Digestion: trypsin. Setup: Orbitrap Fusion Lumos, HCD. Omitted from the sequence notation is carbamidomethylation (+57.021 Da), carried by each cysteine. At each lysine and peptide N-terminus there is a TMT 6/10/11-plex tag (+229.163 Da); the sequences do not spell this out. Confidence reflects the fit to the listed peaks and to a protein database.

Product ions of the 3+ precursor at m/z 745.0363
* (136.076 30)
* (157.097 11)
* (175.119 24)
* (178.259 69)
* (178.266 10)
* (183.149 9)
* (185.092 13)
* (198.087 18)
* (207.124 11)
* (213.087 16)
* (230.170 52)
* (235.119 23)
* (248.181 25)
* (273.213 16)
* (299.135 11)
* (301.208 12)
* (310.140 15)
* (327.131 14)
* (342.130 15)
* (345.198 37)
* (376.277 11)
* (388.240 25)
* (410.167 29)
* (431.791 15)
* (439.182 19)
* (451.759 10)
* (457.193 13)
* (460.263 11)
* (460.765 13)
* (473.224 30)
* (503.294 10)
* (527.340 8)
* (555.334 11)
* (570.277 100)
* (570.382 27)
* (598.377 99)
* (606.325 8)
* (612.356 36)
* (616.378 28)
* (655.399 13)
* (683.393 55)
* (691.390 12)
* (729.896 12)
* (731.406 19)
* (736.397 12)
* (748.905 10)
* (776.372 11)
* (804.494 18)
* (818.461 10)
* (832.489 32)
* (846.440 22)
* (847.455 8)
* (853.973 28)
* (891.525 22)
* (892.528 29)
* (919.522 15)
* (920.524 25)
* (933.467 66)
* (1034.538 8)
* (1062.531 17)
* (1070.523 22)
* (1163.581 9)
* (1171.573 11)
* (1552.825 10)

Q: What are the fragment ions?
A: 175.119 -> y1 +R, 503.294 -> y4 +TQV, 616.378 -> y5 +I, 731.406 -> y6 +D, 933.467 -> y8 +SD, 1070.523 -> y9 +H, 1171.573 -> y10 +T, 345.198 -> b1 +D, 555.334 -> b3 +PL, 612.356 -> b4 +G, 683.393 -> b5 +A, 1062.531 -> b8 +YSE, 1163.581 -> b9 +T, 527.340 -> a3, 655.399 -> a5, 1034.538 -> a8, 136.076 -> imm Y, 230.170 -> intact tag

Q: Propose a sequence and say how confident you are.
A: DPLGAYSETHSDDITQVR
Assignment confidence: 99%
Likely co-fragmented peptide: ASPLPHSPPDEL, 2+, precursor 744.90. Ions: 388.240 -> b2, 473.224 -> y4, 570.277 -> y5, 598.377 -> b4, 832.489 -> b6, 919.522 -> b7